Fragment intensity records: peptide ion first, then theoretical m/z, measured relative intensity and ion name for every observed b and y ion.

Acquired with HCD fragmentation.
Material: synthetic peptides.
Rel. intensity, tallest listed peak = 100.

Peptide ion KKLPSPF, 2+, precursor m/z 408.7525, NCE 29
  166.086 (I=3) [y1]
  257.197 (I=5) [b2]
  263.139 (I=100) [y2]
  326.213 (I=9) [b6²⁺]
  350.171 (I=3) [y3]
  370.281 (I=14) [b3]
  447.224 (I=5) [y4]
  554.366 (I=17) [b5]
  560.308 (I=4) [y5]
  688.403 (I=10) [y6]

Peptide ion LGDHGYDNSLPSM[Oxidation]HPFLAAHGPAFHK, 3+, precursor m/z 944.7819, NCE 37
  147.113 (I=14) [y1]
  284.172 (I=67) [y2]
  286.140 (I=8) [b3]
  423.199 (I=42) [b4]
  431.240 (I=23) [y3]
  480.220 (I=49) [b5]
  524.788 (I=5) [y10²⁺]
  598.322 (I=7) [y11²⁺]
  599.330 (I=45) [y5]
  643.283 (I=33) [b6]
  646.849 (I=17) [y12²⁺]
  656.352 (I=97) [y6]
  758.310 (I=43) [b7]
  770.828 (I=6) [b14²⁺]
  793.410 (I=48) [y7]
  832.412 (I=5) [y15²⁺]
  864.448 (I=23) [y8]
  872.353 (I=30) [b8]
  935.485 (I=36) [y9]
  937.480 (I=6) [y17²⁺]
  959.385 (I=54) [b9]
  1048.569 (I=22) [y10]
  1072.469 (I=64) [b10]
  1195.637 (I=18) [y11]
  1256.554 (I=6) [b12]
  1292.690 (I=100) [y12]
  1429.749 (I=7) [y13]

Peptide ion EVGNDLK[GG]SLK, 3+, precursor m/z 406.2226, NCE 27
  147.113 (I=61) [y1]
  229.118 (I=9) [b2]
  260.197 (I=19) [y2]
  295.187 (I=12) [y4²⁺]
  347.229 (I=100) [y3]
  351.729 (I=12) [y5²⁺]
  400.183 (I=5) [b4]
  409.243 (I=13) [y6²⁺]
  466.264 (I=34) [y7²⁺]
  494.775 (I=31) [y8²⁺]
  515.210 (I=8) [b5]
  589.367 (I=94) [y4]
  702.451 (I=31) [y5]
  817.478 (I=45) [y6]
  931.521 (I=6) [y7]
  988.542 (I=5) [y8]

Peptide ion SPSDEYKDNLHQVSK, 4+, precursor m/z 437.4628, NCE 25
  147.113 (I=5) [y1]
  185.092 (I=13) [b2]
  234.145 (I=5) [y2]
  299.669 (I=4) [y5²⁺]
  333.213 (I=4) [y3]
  387.151 (I=3) [b4]
  411.219 (I=29) [y10³⁺]
  413.233 (I=3) [y7²⁺]
  429.526 (I=2) [b11³⁺]
  454.233 (I=7) [y11³⁺]
  461.272 (I=9) [y4]
  470.746 (I=10) [y8²⁺]
  472.213 (I=3) [b12³⁺]
  492.576 (I=7) [y12³⁺]
  505.235 (I=4) [b13³⁺]
  516.194 (I=5) [b5]
  518.715 (I=1) [b9²⁺]
  521.586 (I=100) [y13³⁺]
  534.246 (I=3) [b14³⁺]
  534.793 (I=7) [y9²⁺]
  553.937 (I=83) [y14³⁺]
  598.331 (I=5) [y5]
  616.325 (I=9) [y10²⁺]
  643.786 (I=1) [b11²⁺]
  680.846 (I=7) [y11²⁺]
  707.815 (I=1) [b12²⁺]
  738.360 (I=8) [y12²⁺]
  757.350 (I=2) [b13²⁺]
  781.876 (I=10) [y13²⁺]
  940.485 (I=1) [y8]

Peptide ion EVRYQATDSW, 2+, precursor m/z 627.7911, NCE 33
  205.097 (I=100) [y1]
  229.118 (I=3) [b2]
  292.129 (I=75) [y2]
  338.674 (I=2) [b5²⁺]
  374.193 (I=2) [b6²⁺]
  385.219 (I=19) [b3]
  407.156 (I=2) [y3]
  424.717 (I=2) [b7²⁺]
  548.283 (I=8) [b4]
  579.241 (I=2) [y5]
  676.341 (I=28) [b5]
  747.378 (I=25) [b6]
  848.426 (I=20) [b7]
  963.453 (I=97) [b8]
  1026.464 (I=5) [y8]
  1050.485 (I=34) [b9]